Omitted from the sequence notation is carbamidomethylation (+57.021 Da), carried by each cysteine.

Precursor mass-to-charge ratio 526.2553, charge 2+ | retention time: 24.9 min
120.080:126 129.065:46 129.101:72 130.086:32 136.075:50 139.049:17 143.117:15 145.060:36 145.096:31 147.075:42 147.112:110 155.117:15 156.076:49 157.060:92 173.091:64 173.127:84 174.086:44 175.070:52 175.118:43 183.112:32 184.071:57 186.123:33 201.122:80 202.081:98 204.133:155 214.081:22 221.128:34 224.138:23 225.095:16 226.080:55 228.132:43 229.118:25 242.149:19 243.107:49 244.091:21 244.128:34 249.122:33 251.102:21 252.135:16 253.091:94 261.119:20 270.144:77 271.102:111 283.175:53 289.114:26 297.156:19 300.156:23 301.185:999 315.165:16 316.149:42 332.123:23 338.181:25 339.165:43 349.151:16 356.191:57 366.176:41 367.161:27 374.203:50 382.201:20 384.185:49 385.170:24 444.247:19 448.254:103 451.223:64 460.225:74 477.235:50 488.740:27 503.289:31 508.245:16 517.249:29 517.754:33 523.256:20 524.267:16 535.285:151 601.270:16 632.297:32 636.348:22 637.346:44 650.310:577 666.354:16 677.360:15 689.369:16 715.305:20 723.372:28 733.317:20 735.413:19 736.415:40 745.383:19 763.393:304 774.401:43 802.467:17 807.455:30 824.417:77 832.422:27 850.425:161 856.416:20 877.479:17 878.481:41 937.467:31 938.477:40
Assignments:
147.112  y1 +K
204.133  y2 +G
301.185  y3 +P
448.254  y4 +F
535.285  y5 +S
650.310  y6 +D
763.393  y7 +L
382.201  y7^2+
850.425  y8 +S
202.081  b3 +GGS
289.114  b4 +S
129.101  y1-H2O
130.086  y1-NH3
186.123  y2-H2O
283.175  y3-H2O
632.297  y6-H2O
745.383  y7-H2O
832.422  y8-H2O
460.225  y9-H2O^2+
488.740  y10-H2O^2+
184.071  b3-H2O
271.102  b4-H2O
384.185  b5-H2O
733.317  b8-H2O
174.086  a3
261.119  a4
517.249  precursor-H2O^2+
145.060  internal GS
147.075  internal SS-CO
157.060  internal SS-H2O
173.127  internal SL-CO
175.070  internal SS
183.112  internal SL-H2O
201.122  internal SL
229.118  internal LD
316.149  internal SLD
120.080  Imm-F
517.754  precursor-H2O^2+ isotope
Likeliest peptide: GGSSLDSFPGK, 99%
Molecular formula: C45H70N12O17
Calculated mass: 1050.4982 Da
Precursor mass error: -2.0 ppm
Bond coverage: 8 of 10
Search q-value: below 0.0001
Protein match: Structural maintenance of chromosomes protein 1 (him-1, O01789)
Neutral mass: 1050.496 Da
Residues the ladder does not order: G1-S3

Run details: Material from Caenorhabditis elegans was analysed. Immunoprecipitation-mass spectrometry was used to identify protein components of PGL granules in heat-stressed Caenorhabditis elegans embryos. GFP::PGL-3 was pulled down with GFP-Trap beads from extracts of embryos grown at 26 °C and compared with a GFP-only control pull-down. Experimental condition: material: embryos; treatment: heat stress (26 °C); extract: GFP-Trap immunoprecipitation. The digest was prepared with trypsin. Acquired on Orbitrap Exploris 480 with HCD.